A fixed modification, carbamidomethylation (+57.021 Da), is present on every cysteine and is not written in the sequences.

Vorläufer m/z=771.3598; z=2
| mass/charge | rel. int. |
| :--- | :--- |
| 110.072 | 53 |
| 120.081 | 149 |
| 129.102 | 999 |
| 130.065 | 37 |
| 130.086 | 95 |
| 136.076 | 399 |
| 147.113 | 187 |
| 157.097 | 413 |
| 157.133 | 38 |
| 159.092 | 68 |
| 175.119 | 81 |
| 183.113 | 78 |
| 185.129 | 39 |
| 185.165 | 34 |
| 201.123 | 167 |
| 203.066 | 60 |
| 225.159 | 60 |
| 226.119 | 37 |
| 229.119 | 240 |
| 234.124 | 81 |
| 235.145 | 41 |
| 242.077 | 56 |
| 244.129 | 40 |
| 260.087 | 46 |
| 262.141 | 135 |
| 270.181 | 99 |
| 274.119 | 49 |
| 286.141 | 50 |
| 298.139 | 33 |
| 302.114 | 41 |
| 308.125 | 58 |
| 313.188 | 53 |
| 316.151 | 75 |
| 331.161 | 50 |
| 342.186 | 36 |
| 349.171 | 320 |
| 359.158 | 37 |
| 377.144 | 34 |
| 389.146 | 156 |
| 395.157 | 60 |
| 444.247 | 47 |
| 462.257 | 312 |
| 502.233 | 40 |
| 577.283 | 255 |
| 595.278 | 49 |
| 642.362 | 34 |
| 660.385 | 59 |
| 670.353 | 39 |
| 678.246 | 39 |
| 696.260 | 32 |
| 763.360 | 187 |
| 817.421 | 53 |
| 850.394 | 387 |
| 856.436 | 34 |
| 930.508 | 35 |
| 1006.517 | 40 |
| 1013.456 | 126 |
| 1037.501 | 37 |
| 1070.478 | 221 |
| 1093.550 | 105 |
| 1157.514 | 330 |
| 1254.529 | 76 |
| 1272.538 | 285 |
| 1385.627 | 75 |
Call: GVLDSGYSWDLSDK (confidence 0.99)
Formula: C68H100N16O25 | Calculated monoisotopic mass: 1540.7046 Da | Explained intensity: 82% | Termini: one end was not made by the enzyme
Fragment annotation: 129.10 -> a2, 130.09 -> y1-NH3, 136.08 -> imm(Y), 147.11 -> y1, 157.10 -> b2, 159.09 -> imm(W), 183.11 -> int LS-H2O, 201.12 -> int LS, 203.07 -> int DS, 229.12 -> int LD, 242.08 -> int DSG-H2O, 244.13 -> y2-H2O, 260.09 -> int DSG, 262.14 -> y2, 270.18 -> b3, 274.12 -> int SW, 298.14 -> int LDS-H2O, 302.11 -> int WD, 308.13 -> int SGY, 316.15 -> int LDS, 331.16 -> y3-H2O, 349.17 -> y3, 389.15 -> int SWD, 395.16 -> int SGYS, 444.25 -> y4-H2O, 462.26 -> y4, 502.23 -> int SWDL, 577.28 -> y5, 763.36 -> y6, 850.39 -> y7, 1013.46 -> y8, 1070.48 -> y9, 1157.51 -> y10, 1254.53 -> y11-H2O, 1272.54 -> y11, 1385.63 -> y12

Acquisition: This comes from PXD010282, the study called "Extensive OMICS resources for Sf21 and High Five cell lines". Organisms in this study: Spodoptera frugiperda and Trichoplusia ni. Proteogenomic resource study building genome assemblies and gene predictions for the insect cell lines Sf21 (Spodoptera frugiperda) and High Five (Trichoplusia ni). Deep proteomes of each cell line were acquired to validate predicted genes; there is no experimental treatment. Cell pellets lysed by sonication in RapiGest, reduced/alkylated, TCA precipitated, LysC/trypsin digested, HLB desalted, offline high-pH RP fractionation into 10 pooled fractions; nanoLC-MS/MS DDA HCD on Orbitrap Fusion Lumos. Digested with trypsin. The peak lists were processed by MaxQuant, which moves fragments of known charge to their 1+ m/z.